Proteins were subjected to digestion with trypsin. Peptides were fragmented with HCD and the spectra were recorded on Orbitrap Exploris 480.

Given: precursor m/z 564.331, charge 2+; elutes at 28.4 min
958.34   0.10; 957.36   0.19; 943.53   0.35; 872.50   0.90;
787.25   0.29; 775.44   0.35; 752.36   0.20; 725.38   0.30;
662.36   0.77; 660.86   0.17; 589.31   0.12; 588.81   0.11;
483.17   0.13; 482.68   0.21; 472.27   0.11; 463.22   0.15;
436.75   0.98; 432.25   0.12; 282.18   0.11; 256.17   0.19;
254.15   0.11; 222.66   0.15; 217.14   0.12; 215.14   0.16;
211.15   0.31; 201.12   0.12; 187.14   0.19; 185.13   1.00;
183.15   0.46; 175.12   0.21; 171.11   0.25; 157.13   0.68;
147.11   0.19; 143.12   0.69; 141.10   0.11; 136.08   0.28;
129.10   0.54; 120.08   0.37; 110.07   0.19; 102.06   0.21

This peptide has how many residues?
It contains 11 residues.

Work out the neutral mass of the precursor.
It is 1126.647 Da, since (m/z − 1.00728) × 2 gives that value.

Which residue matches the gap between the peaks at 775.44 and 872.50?
Gap 97.06: proline (P), residue mass 97.05.

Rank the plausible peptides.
{"ALAPIVMVGEK": "99%"}

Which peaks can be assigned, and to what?
y1	147.11
y4	432.25
y6	662.36
y7	775.44
y8	872.50
y8++	436.75
y9	943.53
y9++	472.27
b2	185.13
b3	256.17
y1-H2O	129.10
a2	157.13
internal-PI-CO	183.15
internal-PI	211.15
internal-LAP	282.18
imm. E	102.06

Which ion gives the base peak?
For m/z 185.13, the assignment is b2: the first 2 residues (AL), charge 1+.